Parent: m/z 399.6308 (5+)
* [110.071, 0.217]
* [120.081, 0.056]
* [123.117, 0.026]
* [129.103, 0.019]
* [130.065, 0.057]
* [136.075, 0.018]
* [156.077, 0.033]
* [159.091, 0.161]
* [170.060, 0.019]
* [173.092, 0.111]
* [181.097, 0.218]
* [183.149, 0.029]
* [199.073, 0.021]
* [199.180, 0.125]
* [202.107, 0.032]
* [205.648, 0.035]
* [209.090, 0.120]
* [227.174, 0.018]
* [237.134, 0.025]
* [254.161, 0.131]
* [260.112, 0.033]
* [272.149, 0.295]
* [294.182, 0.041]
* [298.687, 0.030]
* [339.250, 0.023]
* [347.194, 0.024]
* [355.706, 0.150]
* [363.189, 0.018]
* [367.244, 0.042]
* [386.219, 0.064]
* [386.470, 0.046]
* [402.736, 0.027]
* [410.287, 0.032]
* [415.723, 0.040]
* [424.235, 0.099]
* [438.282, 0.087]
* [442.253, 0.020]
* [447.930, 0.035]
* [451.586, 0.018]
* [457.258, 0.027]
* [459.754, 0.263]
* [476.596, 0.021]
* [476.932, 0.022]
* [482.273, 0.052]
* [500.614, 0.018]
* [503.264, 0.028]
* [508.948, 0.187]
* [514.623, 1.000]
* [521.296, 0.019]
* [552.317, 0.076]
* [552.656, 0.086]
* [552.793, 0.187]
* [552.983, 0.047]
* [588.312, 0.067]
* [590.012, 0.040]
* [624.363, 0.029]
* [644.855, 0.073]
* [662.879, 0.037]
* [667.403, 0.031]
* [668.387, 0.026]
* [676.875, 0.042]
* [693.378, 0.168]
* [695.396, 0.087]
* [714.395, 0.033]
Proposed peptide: EPLLPRIAWAHPRRGAPG - 99%
Modifications: none; Chemical formula: C91H144N30O21; Calculated mass: 1993.1122 Da; Precursor error: +2.7 ppm; Explained intensity: 66%; From protein: Phosphatidylinositol 4-kinase type 2-beta (PI4K2B, Q8TCG2); Protein positions: 27-44; Neutral mass: 1993.118 Da
Peak labels:
mz,ion
110.071,Imm-H
159.091,Imm-W
173.092,y2
199.180,internal-LL-CO
209.090,b2-H2O
227.174,internal-LL
254.161,internal-PR
347.194,y7-NH3^2
355.706,y7^2
367.244,internal-LPR
415.723,y8-NH3^2
424.235,y8^2
438.282,internal-PRIA
459.754,y9^2
482.273,y13^3
514.623,y14^3
552.317,y15^3
552.656,y15^3 isotope
552.793,y10^2
588.312,y11^2
590.012,y16^3
624.363,internal-PRIAW
644.855,y12^2
693.378,y7-NH3
695.396,internal-PRIAWA
714.395,y13-NH3^2

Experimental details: Species: Homo sapiens. Experimental condition: strain: EBV-transformed B-lymphoblastoid cell line; material: cells; medium: RPMI with 10% fetal calf serum; extract: HLA-DQ bound peptides, anti-DQ affinity purification and acid elution; method: nano-LC C18, Q Exactive data-dependent acquisition, positive mode. Fragmentation by HCD.